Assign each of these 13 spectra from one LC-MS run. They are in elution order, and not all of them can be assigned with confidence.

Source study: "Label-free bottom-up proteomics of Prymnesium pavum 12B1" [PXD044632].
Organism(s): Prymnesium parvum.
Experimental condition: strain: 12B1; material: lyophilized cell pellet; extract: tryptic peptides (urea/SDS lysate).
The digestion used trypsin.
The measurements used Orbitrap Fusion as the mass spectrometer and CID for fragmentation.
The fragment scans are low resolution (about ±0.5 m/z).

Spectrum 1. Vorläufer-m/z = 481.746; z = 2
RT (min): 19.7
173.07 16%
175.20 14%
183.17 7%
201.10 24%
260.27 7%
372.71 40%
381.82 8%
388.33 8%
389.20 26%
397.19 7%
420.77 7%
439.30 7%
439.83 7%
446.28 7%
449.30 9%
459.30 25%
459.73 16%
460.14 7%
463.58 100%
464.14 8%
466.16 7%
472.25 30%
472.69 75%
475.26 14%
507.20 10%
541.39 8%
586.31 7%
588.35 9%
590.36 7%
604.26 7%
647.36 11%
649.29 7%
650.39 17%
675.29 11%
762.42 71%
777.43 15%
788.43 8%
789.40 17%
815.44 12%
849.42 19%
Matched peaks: {"y1 +R": 175.20, "y5": 588.35, "y7 +SS": 762.42, "y7++": 381.82, "y8 +S": 849.42, "b2 +LS": 201.10, "b6": 604.26, "b8 +AI": 788.43, "y7-H2O++": 372.71, "b2-H2O": 183.17, "b5-NH3": 472.25, "b6-H2O": 586.31, "a2": 173.07, "a3": 260.27, "a7": 647.36, "b7 or y6": 675.29, "precursor-H2O++": 472.69}
Top candidate: LSSSNDAIR
Match probability: 0.99
Chemical formula: C38H67N13O16
Intensity explained: 51%
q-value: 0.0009
From protein: Kinase (AB1Y20_009056, A0AB34K0I0)
Taxon: Prymnesium parvum
Measured neutral mass: 961.477 Da
Order taken from the database: N5-D6, A7-I8

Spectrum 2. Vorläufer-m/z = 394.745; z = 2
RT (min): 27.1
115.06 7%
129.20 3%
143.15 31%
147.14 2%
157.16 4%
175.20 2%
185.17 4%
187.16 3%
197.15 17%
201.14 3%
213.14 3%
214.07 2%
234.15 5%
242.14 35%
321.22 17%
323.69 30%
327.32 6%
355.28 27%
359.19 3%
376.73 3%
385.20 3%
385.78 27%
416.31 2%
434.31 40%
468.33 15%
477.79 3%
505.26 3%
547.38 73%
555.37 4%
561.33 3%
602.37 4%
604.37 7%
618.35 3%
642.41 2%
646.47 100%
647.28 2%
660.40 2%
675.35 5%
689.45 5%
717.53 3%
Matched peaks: {"y1 +K": 147.14, "y2 +S": 234.15, "y3 +S": 321.22, "y4 +I": 434.31, "y5 +L": 547.38, "y6 +V": 646.47, "y6++": 323.69, "y7 +A": 717.53, "b2 +AA": 143.15, "b3 +V": 242.14, "b4 +L": 355.28, "b5 +I": 468.33, "b6 +S": 555.37, "b7 +S": 642.41, "y1-H2O": 129.20, "y4-H2O": 416.31, "a2": 115.06, "a4": 327.32, "precursor-H2O++": 385.78, "y6 iso1": 647.28}
Top candidate: AAVLISSK
Match probability: 0.99
Chemical formula: C35H65N9O11
Intensity explained: 84%
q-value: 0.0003
From protein: enoyl-CoA hydratase (AB1Y20_000089, A0AB34K5D5)
Taxon: Prymnesium parvum
Measured neutral mass: 787.475 Da
Order taken from the database: none

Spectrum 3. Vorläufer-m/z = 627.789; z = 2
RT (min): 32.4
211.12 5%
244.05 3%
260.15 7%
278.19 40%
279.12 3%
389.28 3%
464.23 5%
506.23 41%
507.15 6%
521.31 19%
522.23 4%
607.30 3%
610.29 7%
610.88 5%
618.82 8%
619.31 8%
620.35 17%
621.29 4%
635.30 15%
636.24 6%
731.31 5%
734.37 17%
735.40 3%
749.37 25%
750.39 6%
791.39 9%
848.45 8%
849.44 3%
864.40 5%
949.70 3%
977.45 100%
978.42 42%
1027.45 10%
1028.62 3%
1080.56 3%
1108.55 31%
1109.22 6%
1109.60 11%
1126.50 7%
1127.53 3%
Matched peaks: {"y2 +MK": 278.19, "y4 +GE": 464.23, "y5 +G": 521.31, "y6 +V": 620.35, "y7 +E": 749.37, "y8 +D": 864.40, "y9 +Y": 1027.45, "b4": 506.23, "b5 +E": 635.30, "b6 +V": 734.37, "b7 +G": 791.39, "b8 +G": 848.45, "b9 +E": 977.45, "b10 +M": 1108.55, "y2-H2O": 260.15, "y3-H2O": 389.28, "y7-H2O": 731.31, "b2-NH3": 211.12, "a5": 607.30, "a10": 1080.56, "precursor-H2O++": 618.82, "b4 iso1": 507.15, "y5 iso1": 522.23, "y6 iso1": 621.29, "b5 iso1": 636.24, "b6 iso1": 735.40, "y7 iso1": 750.39, "b8 iso1": 849.44, "b9 iso1": 978.42, "y9 iso1": 1028.62}
Top candidate: ARYDEVGGEMK
Match probability: 0.99
Chemical formula: C52H83N15O19S
Intensity explained: 89%
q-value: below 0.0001
From protein: Tr-type G domain-containing protein (AB1Y20_019518, A0AB34JRC3)
Taxon: Prymnesium parvum
Measured neutral mass: 1253.563 Da
Order taken from the database: A1-R2

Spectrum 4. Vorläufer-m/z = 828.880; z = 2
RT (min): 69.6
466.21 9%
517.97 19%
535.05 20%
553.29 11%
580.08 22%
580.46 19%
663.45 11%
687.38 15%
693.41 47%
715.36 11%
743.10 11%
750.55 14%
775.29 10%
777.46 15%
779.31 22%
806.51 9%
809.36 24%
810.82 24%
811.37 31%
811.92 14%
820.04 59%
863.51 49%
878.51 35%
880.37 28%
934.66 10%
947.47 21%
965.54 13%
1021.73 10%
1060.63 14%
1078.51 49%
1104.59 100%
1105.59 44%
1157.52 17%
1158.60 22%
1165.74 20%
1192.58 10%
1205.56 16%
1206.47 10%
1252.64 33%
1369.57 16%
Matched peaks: {"y8": 878.51, "y10 +PE": 1104.59, "y11 +T": 1205.56, "b5": 553.29, "b7 +PE": 779.31, "b5-H2O": 535.05, "b10-H2O": 1078.51, "a13": 1369.57, "precursor-H2O++": 820.04, "y10 iso1": 1105.59, "y11 iso1": 1206.47}
Top candidate: GM[Oxidation]C[Carbamidomethyl]STPEPGYSLTLK
Match probability: 0.60
Measured neutral mass: 1655.745 Da

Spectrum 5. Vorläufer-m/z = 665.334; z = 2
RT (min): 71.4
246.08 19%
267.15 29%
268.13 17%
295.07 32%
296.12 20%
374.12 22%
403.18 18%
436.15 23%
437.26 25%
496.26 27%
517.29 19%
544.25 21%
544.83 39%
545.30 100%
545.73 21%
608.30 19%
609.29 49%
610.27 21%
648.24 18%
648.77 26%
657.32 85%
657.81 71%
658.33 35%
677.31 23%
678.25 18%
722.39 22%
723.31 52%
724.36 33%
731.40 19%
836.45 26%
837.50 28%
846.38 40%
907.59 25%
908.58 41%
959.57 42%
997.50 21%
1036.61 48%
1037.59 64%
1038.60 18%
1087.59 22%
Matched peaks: {"y4": 436.15, "b2 +FF": 295.07, "a2": 267.15, "b5 or y6": 608.30, "y7 or b6": 722.39, "precursor-NH3++": 657.32}
Top candidate: FFEALNTATSTK
Match probability: 0.90
Chemical formula: C60H92N14O20
Intensity explained: 16%
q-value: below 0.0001
From protein: Uncharacterized protein (AB1Y20_020161, A0AB34JSS5)
Taxon: Prymnesium parvum
Measured neutral mass: 1328.653 Da
Order taken from the database: E3-A8, T9-K12

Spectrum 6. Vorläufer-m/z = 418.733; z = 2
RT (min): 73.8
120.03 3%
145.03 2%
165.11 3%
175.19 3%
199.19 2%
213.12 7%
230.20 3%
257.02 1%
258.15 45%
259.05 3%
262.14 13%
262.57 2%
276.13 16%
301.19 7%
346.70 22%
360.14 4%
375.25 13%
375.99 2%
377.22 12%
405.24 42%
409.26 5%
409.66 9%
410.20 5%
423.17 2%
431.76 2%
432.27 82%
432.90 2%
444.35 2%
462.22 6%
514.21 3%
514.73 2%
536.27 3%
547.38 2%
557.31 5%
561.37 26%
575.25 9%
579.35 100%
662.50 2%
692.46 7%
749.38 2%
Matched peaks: {"y1 +R": 175.19, "y2 +S": 262.14, "y3 +L": 375.25, "y4 +G": 432.27, "y5 +F": 579.35, "y6 +L": 692.46, "y6++": 346.70, "b2 +SG": 145.03, "b3 +L": 258.15, "b4 +F": 405.24, "b5 +G": 462.22, "b6 +L": 575.25, "y5-H2O": 561.37, "b5-H2O": 444.35, "b6-H2O": 557.31, "a3": 230.20, "a4": 377.22, "a6": 547.38, "precursor-H2O++": 409.66, "imm F": 120.03}
Top candidate: SGLFGLSR
Match probability: 0.99
Chemical formula: C37H61N11O11
Intensity explained: 85%
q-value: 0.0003
From protein: Calmodulin (AB1Y20_006987, A0AB34IZV6)
Taxon: Prymnesium parvum
Measured neutral mass: 835.451 Da
Order taken from the database: S1-G2

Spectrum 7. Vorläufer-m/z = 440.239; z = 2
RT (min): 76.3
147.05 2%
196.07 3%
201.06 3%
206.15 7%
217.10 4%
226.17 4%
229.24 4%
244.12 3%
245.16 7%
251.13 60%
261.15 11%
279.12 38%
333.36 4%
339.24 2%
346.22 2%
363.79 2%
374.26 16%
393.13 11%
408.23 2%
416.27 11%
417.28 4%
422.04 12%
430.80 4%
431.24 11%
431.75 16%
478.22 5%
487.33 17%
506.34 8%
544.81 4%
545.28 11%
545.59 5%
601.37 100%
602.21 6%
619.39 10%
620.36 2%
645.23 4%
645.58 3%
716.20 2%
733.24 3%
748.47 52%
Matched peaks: {"y1 +K": 147.05, "y3 +LN": 374.26, "y4 +L": 487.33, "y5 +N": 601.37, "y6 +F": 748.47, "b2 +MF": 279.12, "b3 +N": 393.13, "b4 +L": 506.34, "b5 +L": 619.39, "b6 +N": 733.24, "a2": 251.13, "a4": 478.22, "y2 or b2-H2O": 261.15, "precursor-H2O++": 431.24, "b5 iso1": 620.36}
Top candidate: MFNLLNK
Match probability: 0.99
Chemical formula: C40H66N10O10S
Intensity explained: 73%
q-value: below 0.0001
From protein: cellulose 1,4-beta-cellobiosidase (non-reducing end) (AB1Y20_001061, A0AB34K770)
Taxon: Prymnesium parvum
Measured neutral mass: 878.463 Da
Order taken from the database: none

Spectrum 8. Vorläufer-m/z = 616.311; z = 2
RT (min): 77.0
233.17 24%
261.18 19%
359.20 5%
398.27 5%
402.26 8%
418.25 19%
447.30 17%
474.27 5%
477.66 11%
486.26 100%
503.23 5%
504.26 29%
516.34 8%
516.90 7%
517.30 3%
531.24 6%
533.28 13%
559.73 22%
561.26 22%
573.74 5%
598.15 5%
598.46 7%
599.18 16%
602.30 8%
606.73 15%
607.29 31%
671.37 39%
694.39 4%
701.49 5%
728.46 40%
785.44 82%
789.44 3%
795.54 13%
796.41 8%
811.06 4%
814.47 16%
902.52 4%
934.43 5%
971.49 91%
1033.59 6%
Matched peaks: {"y3 +NER": 418.25, "y4 +V": 517.30, "y6 +PG": 671.37, "y7 +G": 728.46, "y8 +G": 785.44, "y9 +W": 971.49, "y10++ +F": 559.73, "b2 +IF": 261.18, "b3 +W": 447.30, "b4 +G": 504.26, "b5 +G": 561.26, "b8 +PGV": 814.47, "a2": 233.17, "a5": 533.28, "b4-H2O or y9++": 486.26, "precursor-H2O++": 607.29}
Top candidate: IFWGGPGVNER
Match probability: 0.99
Chemical formula: C57H82N16O15
Intensity explained: 77%
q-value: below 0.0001
From protein: NADP-dependent oxidoreductase domain-containing protein (AB1Y20_005318, A0AB34J3Y8)
Taxon: Prymnesium parvum
Measured neutral mass: 1230.607 Da
Order taken from the database: P6-G7, N9-R11

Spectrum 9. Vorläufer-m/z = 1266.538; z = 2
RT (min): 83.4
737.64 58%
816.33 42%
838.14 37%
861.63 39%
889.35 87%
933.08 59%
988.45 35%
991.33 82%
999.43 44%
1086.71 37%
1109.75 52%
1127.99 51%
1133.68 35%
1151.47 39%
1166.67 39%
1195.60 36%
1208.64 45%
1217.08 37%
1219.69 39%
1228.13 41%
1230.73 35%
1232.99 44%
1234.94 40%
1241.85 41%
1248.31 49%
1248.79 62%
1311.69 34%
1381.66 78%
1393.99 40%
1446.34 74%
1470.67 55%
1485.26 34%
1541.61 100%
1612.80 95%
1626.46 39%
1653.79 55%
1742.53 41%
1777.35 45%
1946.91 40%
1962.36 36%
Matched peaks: {"y12": 1381.66, "y13 +C[Carbamidomethyl]": 1541.61, "y14 +A": 1612.80, "b9": 991.33, "b10 +C[Carbamidomethyl]": 1151.47, "b11 +P": 1248.79, "b15": 1653.79}
Top candidate: SNQAFMIQAC[Carbamidomethyl]PTSC[Carbamidomethyl]GLC[Carbamidomethyl]TPTC[Carbamidomethyl]K
Match probability: 0.60
Measured neutral mass: 2531.061 Da

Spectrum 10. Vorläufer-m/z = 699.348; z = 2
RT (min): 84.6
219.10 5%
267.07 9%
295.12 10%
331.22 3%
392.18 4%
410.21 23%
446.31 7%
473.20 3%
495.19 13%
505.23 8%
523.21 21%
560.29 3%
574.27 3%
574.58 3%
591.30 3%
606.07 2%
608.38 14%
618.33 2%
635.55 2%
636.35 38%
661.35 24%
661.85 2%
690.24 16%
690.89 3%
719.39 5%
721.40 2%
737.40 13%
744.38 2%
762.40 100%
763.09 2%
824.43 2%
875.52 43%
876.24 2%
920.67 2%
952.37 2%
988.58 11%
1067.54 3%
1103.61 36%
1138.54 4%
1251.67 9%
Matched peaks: {"y3 +ALK": 331.22, "y4 +D": 446.31, "y5 +Q": 574.27, "y6 +S": 661.35, "y7 +T": 762.40, "y8 +I": 875.52, "y9 +L": 988.58, "y10 +D": 1103.61, "b2 +YM": 295.12, "b3 +D": 410.21, "b4 +L": 523.21, "b5 +I": 636.35, "b6 +T": 737.40, "b7 +S": 824.43, "b8 +Q": 952.37, "b9 +D": 1067.54, "b10 +A": 1138.54, "b11 +L": 1251.67, "y7-H2O": 744.38, "b3-H2O": 392.18, "b4-H2O": 505.23, "b5-H2O": 618.33, "b6-H2O": 719.39, "a2": 267.07, "a5": 608.38, "a4 or y9++": 495.19, "precursor-H2O++": 690.24}
Top candidate: YMDLITSQDALK
Match probability: 0.99
Chemical formula: C61H100N14O21S
Intensity explained: 92%
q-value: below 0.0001
From protein: Beta-adaptin appendage C-terminal subdomain domain-containing protein (AB1Y20_007749, A0AB34IUV0)
Taxon: Prymnesium parvum
Measured neutral mass: 1396.681 Da
Order taken from the database: Y1-M2

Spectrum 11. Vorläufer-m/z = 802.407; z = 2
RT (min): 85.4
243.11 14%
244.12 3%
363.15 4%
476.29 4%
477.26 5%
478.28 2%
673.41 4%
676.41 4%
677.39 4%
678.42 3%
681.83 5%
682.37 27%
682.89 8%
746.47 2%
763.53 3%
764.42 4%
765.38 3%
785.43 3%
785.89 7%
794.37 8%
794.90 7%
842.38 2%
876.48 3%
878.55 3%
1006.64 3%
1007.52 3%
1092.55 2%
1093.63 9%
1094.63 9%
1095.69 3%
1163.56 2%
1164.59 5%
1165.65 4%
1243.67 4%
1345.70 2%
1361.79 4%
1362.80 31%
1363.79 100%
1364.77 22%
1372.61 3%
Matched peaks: {"y3 +ESK": 363.15, "y4 +I": 476.29, "y6 +SI": 676.41, "y7 +S": 763.53, "y8 +L": 876.48, "y10 +SE": 1092.55, "y11 +A": 1163.56, "y13 +PT": 1361.79, "b2 +NQ": 243.11, "y7-NH3": 746.47, "precursor-NH3++": 794.37}
Top candidate: NQPTASELSSIIESK
Match probability: 0.90
Chemical formula: C67H114N18O27
Intensity explained: 15%
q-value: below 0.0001
From protein: ATP synthase subunit alpha (AB1Y20_004605, A0AB34IZR1)
Taxon: Prymnesium parvum
Measured neutral mass: 1602.799 Da
Order taken from the database: N1-Q2, P3-T4, S6-E7, S10-I11, E13-K15

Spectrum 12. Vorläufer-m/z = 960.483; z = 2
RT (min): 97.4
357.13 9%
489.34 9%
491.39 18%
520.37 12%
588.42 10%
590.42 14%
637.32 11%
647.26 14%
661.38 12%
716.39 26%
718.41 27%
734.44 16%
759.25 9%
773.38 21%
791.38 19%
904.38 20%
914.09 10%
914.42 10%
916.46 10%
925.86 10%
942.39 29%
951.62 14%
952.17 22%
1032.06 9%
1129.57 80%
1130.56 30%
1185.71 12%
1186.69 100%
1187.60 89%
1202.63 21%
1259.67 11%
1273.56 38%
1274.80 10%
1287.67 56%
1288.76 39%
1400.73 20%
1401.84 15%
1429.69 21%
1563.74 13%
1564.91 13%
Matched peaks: {"y4": 491.39, "y5 +V": 590.42, "y6 +A": 661.38, "y7 +G": 718.41, "y8 +W": 904.38, "y10 +PQ": 1129.57, "y11 +G": 1186.69, "y12 +T": 1287.67, "y13 +L": 1400.73, "y14 +Y": 1563.74, "b3 +VQE": 357.13, "b4 +Y": 520.37, "b6 +LT": 734.44, "b7 +G": 791.38, "b10 +PQW": 1202.63, "b11 +G": 1259.67, "b13 +AV": 1429.69, "b6-H2O": 716.39, "b7-H2O": 773.38, "precursor-H2O++": 951.62, "y10 iso1": 1130.56, "y11 iso1": 1187.60, "y12 iso1": 1288.76, "y13 iso1": 1401.84, "y14 iso1": 1564.91}
Top candidate: VQEYLTGPQWGAVC[Carbamidomethyl]ALK
Match probability: 0.99
Chemical formula: C87H134N22O25S
Intensity explained: 77%
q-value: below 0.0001
From protein: IPT/TIG domain-containing protein (AB1Y20_017818, A0AB34JN64)
Taxon: Prymnesium parvum
Measured neutral mass: 1918.951 Da
Order taken from the database: V1-E3, P8-Q9, C14-K17

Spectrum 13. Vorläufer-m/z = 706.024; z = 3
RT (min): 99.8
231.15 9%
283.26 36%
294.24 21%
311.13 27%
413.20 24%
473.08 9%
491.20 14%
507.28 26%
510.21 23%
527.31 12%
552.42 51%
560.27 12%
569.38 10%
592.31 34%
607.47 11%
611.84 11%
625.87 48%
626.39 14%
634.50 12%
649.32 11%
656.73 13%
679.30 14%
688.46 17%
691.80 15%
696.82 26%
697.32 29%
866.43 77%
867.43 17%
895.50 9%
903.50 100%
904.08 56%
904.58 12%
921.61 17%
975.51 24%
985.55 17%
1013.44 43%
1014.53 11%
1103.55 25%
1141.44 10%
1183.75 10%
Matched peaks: {"y2 +FK": 294.24, "y4 +TD": 510.21, "y7 +C[Carbamidomethyl]PV": 866.43, "y8 +F": 1013.44, "y8++": 507.28, "y9 +Q": 1141.44, "y16++": 903.50, "b2 +FY": 311.13, "b9": 975.51, "b10 +Q": 1103.55, "b10++": 552.42, "b11++ +F": 625.87, "y5-NH3": 592.31, "b12-H2O++": 696.82, "a2": 283.26, "y7 iso1": 867.43, "y8 iso1": 1014.53}
Top candidate: FYGGRPILAQFC[Carbamidomethyl]PVTDFK
Match probability: 0.90
Chemical formula: C100H146N24O25S
Intensity explained: 62%
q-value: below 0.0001
From protein: Uncharacterized protein (AB1Y20_016725, A0AB34I945)
Taxon: Prymnesium parvum
Measured neutral mass: 2115.050 Da
Order taken from the database: F1-Y2, G3-A9, C12-V14, T15-D16, F17-K18